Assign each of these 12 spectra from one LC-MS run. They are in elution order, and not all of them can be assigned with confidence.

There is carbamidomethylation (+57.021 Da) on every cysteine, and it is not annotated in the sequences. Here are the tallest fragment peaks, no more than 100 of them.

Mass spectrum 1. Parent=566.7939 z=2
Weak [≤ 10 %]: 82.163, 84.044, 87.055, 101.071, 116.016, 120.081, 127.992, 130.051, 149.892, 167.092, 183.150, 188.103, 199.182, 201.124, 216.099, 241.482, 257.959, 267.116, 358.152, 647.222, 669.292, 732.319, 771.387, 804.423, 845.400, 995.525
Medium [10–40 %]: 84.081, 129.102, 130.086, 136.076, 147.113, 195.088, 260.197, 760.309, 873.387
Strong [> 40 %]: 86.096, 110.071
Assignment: HGYECLLLK (0.99)
Annotation: 84.044 (imm. E-H2O); 84.081 (imm. K-NH3); 86.096 (imm. L/I); 110.071 (imm. H); 129.102 (y1-H2O); 130.086 (y1-NH3); 136.076 (imm. Y); 147.113 (y1); 167.092 (a2); 195.088 (b2); 260.197 (y2); 358.152 (b3); 647.222 (b5); 732.319 (a6); 760.309 (b6); 845.400 (a7); 873.387 (b7); 995.525 (y8)

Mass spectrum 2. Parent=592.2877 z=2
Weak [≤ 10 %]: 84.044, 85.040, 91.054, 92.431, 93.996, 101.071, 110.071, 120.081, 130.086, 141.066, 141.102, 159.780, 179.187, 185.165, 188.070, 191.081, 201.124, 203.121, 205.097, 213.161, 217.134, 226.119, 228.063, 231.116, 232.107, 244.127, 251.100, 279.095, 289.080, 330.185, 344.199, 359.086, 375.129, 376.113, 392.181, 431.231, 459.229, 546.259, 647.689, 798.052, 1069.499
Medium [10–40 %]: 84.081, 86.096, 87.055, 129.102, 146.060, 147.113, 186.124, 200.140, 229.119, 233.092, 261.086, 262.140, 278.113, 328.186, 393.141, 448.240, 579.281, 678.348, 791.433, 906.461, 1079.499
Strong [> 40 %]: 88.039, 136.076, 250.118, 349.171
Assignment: NYDLVMVSDK (0.99)
Annotation: 84.081 (imm. K-NH3); 86.096 (imm. L/I); 87.055 (a1); 88.039 (imm. D); 129.102 (y1-H2O); 130.086 (y1-NH3); 136.076 (imm. Y); 147.113 (y1); 185.165 (internal-LV-CO); 201.124 (internal-DL-CO); 203.121 (internal-VM-CO); 213.161 (internal-LV); 229.119 (internal-DL); 231.116 (internal-VM); 244.127 (y2-H2O); 250.118 (a2); 261.086 (b2-NH3); 262.140 (y2); 278.113 (b2); 279.095 (internal-YD); 328.186 (internal-DLV); 330.185 (internal-VMV); 344.199 (internal-LVM); 349.171 (y3); 375.129 (b3-H2O); 376.113 (b3-NH3); 392.181 (internal-YDL); 393.141 (b3); 448.240 (y4); 459.229 (internal-DLVM); 579.281 (y5); 678.348 (y6); 791.433 (y7); 906.461 (y8)

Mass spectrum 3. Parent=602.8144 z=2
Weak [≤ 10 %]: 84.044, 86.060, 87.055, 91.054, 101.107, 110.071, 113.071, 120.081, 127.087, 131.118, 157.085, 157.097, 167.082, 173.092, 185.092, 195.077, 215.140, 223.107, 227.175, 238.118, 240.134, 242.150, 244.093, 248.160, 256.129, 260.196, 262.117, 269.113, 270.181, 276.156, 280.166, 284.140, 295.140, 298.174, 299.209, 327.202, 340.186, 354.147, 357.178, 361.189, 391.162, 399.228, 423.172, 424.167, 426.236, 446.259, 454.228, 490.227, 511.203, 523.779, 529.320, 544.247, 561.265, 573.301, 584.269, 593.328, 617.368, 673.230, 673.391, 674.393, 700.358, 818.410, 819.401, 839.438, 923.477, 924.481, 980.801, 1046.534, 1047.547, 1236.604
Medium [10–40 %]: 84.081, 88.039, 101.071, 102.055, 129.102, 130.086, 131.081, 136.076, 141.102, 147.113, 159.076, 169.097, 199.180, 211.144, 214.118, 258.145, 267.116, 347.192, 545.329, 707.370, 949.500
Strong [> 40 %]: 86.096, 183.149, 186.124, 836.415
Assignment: ASPIENFVAEK (0.99)
Annotation: 84.044 (imm. E-H2O); 84.081 (imm. K-NH3); 86.096 (imm. L/I); 87.055 (imm. N); 101.107 (imm. K); 102.055 (imm. E); 120.081 (imm. F); 129.102 (y1-H2O); 130.086 (y1-NH3); 131.081 (a2); 147.113 (y1); 159.076 (b2); 238.118 (b3-H2O); 256.129 (b3); 258.145 (y2-H2O); 276.156 (y2); 280.166 (internal-SPI-H2O); 298.174 (internal-SPI); 340.186 (internal-PIE); 347.192 (y3); 357.178 (internal-IEN); 361.189 (internal-NFV); 391.162 (internal-ENF); 446.259 (y4); 454.228 (internal-PIEN); 490.227 (internal-ENFV); 523.779 (y9^2); 593.328 (y5); 707.370 (y6); 818.410 (y7-H2O); 836.415 (y7); 949.500 (y8)

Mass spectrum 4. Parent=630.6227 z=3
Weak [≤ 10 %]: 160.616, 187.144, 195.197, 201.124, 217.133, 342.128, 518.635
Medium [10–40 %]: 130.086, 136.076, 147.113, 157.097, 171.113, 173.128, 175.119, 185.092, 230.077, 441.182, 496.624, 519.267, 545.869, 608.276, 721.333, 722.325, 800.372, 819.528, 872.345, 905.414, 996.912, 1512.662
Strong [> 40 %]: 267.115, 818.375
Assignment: SPEDNSIELSPSDSAWR (0.90)
Annotation: 157.097 (a2); 173.128 (internal-SI-CO); 175.119 (y1); 185.092 (b2); 201.124 (internal-SI); 230.077 (internal-DN); 342.128 (internal-PED); 519.267 (y4); 721.333 (y6); 800.372 (y7-H2O); 818.375 (y7); 905.414 (y8)

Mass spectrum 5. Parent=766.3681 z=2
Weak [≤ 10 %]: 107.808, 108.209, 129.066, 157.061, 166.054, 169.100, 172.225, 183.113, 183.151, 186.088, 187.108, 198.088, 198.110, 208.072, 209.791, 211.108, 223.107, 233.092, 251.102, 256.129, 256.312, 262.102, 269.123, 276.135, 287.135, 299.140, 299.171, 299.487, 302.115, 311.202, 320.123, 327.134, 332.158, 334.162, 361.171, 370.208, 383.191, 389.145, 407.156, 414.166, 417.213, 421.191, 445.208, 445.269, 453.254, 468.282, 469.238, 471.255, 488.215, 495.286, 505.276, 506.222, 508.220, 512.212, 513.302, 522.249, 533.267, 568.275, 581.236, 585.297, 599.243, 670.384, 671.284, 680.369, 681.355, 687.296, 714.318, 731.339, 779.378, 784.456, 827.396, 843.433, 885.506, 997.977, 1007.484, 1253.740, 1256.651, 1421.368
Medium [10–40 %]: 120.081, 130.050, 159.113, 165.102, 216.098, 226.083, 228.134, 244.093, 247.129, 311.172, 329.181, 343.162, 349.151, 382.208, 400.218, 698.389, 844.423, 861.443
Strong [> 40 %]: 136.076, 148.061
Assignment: INTAINAYYSSSVE (0.99)
Annotation: 130.050 (y1-H2O); 136.076 (imm. Y); 148.061 (y1); 159.113 (internal-SV-CO); 186.088 (internal-NA); 187.108 (internal-SV); 198.088 (internal-NT-H2O); 211.108 (b2-NH3); 216.098 (internal-NT); 223.107 (internal-YS-CO); 228.134 (b2); 233.092 (internal-YS-H2O); 244.093 (internal-SSS-H2O); 247.129 (y2); 251.102 (internal-YS); 262.102 (internal-SSS); 269.123 (internal-NTA-H2O); 287.135 (internal-NTA); 299.140 (internal-YY-CO); 299.171 (internal-AIN); 311.172 (b3-H2O); 327.134 (internal-YY); 329.181 (b3); 334.162 (y3); 349.151 (internal-NAY); 361.171 (internal-SSSV); 370.208 (internal-AINA); 382.208 (b4-H2O); 383.191 (b4-NH3); 400.218 (b4); 414.166 (internal-YYS); 421.191 (y4); 495.286 (b5-H2O); 508.220 (y5); 512.212 (internal-NAYY); 513.302 (b5); 670.384 (a7); 671.284 (y6); 680.369 (b7-H2O); 681.355 (b7-NH3); 698.389 (b7); 843.433 (b8-H2O); 844.423 (b8-NH3); 861.443 (b8); 1007.484 (b9-NH3)

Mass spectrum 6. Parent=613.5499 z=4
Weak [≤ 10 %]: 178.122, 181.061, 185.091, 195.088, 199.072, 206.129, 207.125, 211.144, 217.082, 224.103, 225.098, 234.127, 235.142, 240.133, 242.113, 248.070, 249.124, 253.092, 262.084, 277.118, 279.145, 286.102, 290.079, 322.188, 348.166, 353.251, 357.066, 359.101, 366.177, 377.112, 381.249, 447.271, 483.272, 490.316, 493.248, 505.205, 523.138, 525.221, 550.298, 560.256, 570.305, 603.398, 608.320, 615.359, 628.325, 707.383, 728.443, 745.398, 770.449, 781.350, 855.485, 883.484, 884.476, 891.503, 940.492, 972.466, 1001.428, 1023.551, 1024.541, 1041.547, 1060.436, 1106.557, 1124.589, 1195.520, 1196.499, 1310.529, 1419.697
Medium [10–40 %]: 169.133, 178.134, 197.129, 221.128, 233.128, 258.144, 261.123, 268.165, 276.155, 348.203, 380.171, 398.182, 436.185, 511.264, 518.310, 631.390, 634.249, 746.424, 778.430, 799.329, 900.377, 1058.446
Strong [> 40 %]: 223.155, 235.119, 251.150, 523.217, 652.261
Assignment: YPHIPVALHLDHGTTFESCEK (0.99)
Annotation: 233.128 (a2); 258.144 (y2-H2O); 261.123 (b2); 268.165 (internal-PVA); 276.155 (y2); 322.188 (internal-ALH); 348.203 (internal-PHI); 359.101 (internal-ESC-H2O); 366.177 (internal-HLD); 377.112 (internal-ESC); 380.171 (b3-H2O); 381.249 (internal-IPVA); 398.182 (b3); 436.185 (y3); 447.271 (internal-HIPV); 483.272 (a4); 505.205 (y4-H2O); 511.264 (b4); 518.310 (internal-PVALH); 523.217 (y4); 608.320 (b5); 615.359 (internal-PHIPVA); 631.390 (internal-PVALHL); 634.249 (y5-H2O); 652.261 (y5); 707.383 (b6); 778.430 (b7); 799.329 (y6); 891.503 (b8); 900.377 (y7); 1001.428 (y8); 1058.446 (y9); 1310.529 (y11)

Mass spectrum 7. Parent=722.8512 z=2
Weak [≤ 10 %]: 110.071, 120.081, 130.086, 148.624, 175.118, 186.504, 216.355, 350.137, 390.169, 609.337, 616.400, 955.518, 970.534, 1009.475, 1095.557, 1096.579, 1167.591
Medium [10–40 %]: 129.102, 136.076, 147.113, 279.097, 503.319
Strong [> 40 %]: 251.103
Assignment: DYASNDYLGLSVK (0.90)
Annotation: 129.102 (y1-H2O); 130.086 (y1-NH3); 136.076 (imm. Y); 147.113 (y1); 251.103 (a2); 279.097 (b2); 350.137 (b3); 503.319 (y5); 616.400 (y6); 1095.557 (y10)

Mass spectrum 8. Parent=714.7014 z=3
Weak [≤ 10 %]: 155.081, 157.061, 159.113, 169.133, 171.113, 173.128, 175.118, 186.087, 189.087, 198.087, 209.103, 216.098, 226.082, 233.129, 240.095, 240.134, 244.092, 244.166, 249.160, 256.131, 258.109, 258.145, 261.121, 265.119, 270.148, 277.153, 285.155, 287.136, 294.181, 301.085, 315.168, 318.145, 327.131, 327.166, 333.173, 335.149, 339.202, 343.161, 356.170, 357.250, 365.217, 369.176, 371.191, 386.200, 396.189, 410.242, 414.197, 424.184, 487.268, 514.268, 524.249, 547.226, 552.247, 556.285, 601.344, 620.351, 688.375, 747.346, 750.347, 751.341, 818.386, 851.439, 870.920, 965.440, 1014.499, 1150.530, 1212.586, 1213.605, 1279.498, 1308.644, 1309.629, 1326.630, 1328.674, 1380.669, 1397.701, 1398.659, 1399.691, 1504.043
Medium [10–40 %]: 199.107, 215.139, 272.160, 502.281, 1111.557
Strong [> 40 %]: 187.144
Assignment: TIGISSSVANTPYYSVHAFK (0.99)
Annotation: 171.113 (internal-IG); 186.087 (internal-AN); 187.144 (a2); 198.087 (internal-NT-H2O); 199.107 (internal-TP); 209.103 (internal-HA); 215.139 (b2); 216.098 (internal-NT); 233.129 (internal-PY-CO); 240.134 (internal-GIS-H2O); 244.166 (a3); 258.145 (internal-GIS); 261.121 (internal-PY); 272.160 (b3); 277.153 (y2-NH3); 285.155 (internal-VAN); 287.136 (internal-ANT); 294.181 (y2); 327.131 (internal-YY); 356.170 (internal-HAF); 365.217 (y3); 386.200 (internal-VANT); 424.184 (internal-PYY); 502.281 (y4); 556.285 (y9^2); 601.344 (y5); 688.375 (y6); 747.346 (internal-PYYSVH); 851.439 (y7); 870.920 (y16-NH3^2); 1014.499 (y8); 1111.557 (y9); 1308.644 (y11-H2O); 1309.629 (y11-NH3); 1380.669 (y12-NH3)

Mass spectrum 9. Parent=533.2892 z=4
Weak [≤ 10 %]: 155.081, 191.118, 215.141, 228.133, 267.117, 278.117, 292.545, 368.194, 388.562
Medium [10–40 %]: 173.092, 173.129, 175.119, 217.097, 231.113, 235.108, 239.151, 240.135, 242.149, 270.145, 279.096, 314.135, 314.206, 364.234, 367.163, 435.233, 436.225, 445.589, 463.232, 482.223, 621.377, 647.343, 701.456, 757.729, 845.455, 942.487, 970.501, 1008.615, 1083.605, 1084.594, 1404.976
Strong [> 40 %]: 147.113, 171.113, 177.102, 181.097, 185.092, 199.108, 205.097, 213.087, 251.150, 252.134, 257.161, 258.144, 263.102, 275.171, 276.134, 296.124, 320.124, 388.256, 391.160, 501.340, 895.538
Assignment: AGFDPTAPDLHLGHTVLIQK (0.90)
Annotation: 147.113 (y1); 252.134 (internal-PTA-H2O); 257.161 (y2-H2O); 258.144 (y2-NH3); 270.145 (internal-PTA); 275.171 (y2); 276.134 (b3); 296.124 (internal-DPT-H2O); 314.135 (internal-DPT); 314.206 (internal-TVL); 320.124 (internal-GFD); 364.234 (internal-LHL); 388.256 (y3); 391.160 (b4); 463.232 (internal-PDLH); 482.223 (internal-PTAPD); 501.340 (y4); 621.377 (y11-NH3^2); 701.456 (y6); 895.538 (y8); 1008.615 (y9)

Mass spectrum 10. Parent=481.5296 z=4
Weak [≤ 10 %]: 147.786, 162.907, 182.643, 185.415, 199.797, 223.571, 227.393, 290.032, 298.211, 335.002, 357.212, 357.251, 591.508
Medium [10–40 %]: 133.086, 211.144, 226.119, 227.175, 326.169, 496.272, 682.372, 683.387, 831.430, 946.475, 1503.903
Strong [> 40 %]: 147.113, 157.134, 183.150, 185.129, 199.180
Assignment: LIALPIDKIDPTHSYVK (0.45); LLALPIDKIDPTHSYVK (0.45)
Leucine and isoleucine cannot be told apart here.
Annotation, assuming the first: 147.113 (y1); 157.134 (internal-IA-CO); 183.150 (internal-LP-CO); 185.129 (internal-IA); 199.180 (a2); 211.144 (internal-LP); 227.175 (b2); 298.211 (b3); 326.169 (internal-PID); 357.212 (internal-IDK); 496.272 (y4); 682.372 (internal-PIDKID); 831.430 (y7); 946.475 (y8)

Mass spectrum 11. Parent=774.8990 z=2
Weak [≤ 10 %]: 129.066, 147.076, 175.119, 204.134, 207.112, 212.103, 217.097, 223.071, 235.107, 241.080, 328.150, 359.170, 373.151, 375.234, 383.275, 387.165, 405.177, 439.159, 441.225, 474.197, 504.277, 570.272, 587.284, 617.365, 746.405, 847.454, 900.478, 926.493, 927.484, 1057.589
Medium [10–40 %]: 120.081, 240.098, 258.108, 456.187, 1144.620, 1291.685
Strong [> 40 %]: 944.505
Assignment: EQFSIPTEIETVR (0.99)
Annotation: 120.081 (imm. F); 175.119 (y1); 207.112 (internal-FS-CO); 217.097 (internal-FS-H2O); 235.107 (internal-FS); 240.098 (b2-H2O); 241.080 (b2-NH3); 258.108 (b2); 328.150 (internal-PTE); 375.234 (y3); 387.165 (b3-H2O); 405.177 (b3); 474.197 (b4-H2O); 504.277 (y4); 587.284 (b5-H2O); 617.365 (y5); 746.405 (y6); 847.454 (y7); 926.493 (y8-H2O); 927.484 (y8-NH3); 944.505 (y8); 1057.589 (y9); 1144.620 (y10); 1291.685 (y11)

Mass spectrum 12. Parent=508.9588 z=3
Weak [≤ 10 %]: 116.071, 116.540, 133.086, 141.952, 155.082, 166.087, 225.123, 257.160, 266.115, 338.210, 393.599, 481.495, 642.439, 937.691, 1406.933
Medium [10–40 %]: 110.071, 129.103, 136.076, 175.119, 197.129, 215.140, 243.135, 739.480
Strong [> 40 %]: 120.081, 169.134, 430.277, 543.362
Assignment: ELLEATEPVLGVVR (0.90)
Annotation: 169.134 (internal-PV-CO); 175.119 (y1); 197.129 (internal-PV); 215.140 (a2); 225.123 (b2-H2O); 243.135 (b2); 257.160 (y2-NH3); 338.210 (b3-H2O); 430.277 (y4); 543.362 (y5); 739.480 (y7)

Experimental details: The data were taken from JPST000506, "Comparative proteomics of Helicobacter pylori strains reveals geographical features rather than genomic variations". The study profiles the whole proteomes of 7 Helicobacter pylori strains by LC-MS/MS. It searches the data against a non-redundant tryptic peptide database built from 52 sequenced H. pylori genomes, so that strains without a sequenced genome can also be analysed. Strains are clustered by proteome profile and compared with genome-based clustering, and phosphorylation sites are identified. The sample: organism: Helicobacter pylori. Enzyme used for proteolysis: trypsin.